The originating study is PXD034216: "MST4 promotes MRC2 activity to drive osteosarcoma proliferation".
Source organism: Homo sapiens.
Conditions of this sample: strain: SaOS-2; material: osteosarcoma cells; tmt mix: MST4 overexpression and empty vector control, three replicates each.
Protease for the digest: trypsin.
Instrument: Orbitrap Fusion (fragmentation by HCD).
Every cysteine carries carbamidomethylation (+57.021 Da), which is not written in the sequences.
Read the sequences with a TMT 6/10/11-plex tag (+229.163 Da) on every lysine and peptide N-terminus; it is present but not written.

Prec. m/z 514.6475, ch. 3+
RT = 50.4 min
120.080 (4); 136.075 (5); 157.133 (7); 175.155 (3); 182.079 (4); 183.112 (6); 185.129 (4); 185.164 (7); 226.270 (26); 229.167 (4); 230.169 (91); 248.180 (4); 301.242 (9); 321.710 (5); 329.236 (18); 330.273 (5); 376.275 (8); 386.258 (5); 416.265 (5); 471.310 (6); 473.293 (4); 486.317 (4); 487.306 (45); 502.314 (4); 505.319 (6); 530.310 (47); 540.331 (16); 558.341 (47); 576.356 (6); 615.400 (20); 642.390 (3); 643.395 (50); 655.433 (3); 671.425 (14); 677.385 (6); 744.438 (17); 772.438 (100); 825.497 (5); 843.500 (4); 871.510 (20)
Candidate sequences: none found
Precursor neutral mass: 1540.921 Da